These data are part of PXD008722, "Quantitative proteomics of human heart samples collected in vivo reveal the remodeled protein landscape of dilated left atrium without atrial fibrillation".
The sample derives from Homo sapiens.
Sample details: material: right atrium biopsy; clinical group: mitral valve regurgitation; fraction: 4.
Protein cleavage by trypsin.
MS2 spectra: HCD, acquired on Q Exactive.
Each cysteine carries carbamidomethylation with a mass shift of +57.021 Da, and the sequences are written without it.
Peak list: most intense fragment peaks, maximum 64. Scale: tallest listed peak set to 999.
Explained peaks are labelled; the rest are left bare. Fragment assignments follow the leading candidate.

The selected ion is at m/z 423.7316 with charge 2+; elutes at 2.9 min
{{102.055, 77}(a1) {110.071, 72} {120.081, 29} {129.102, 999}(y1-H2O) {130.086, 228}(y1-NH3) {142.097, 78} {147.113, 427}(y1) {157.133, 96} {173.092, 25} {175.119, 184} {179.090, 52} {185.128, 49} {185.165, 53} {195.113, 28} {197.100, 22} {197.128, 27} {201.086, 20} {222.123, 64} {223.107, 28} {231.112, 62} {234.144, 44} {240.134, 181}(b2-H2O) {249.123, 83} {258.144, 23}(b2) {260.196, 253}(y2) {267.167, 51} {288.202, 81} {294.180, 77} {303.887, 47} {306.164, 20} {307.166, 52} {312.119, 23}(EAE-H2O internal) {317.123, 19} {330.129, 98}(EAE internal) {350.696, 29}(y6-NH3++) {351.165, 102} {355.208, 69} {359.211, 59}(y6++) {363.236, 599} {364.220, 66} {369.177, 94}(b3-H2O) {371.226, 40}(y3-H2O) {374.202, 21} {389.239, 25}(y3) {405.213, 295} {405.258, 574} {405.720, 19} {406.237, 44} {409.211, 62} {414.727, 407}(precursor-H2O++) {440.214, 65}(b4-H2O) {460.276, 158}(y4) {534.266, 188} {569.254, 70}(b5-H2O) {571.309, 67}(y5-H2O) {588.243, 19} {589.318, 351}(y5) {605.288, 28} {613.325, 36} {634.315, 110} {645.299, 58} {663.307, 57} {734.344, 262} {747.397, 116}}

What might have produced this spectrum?
1. EKEAELK	90%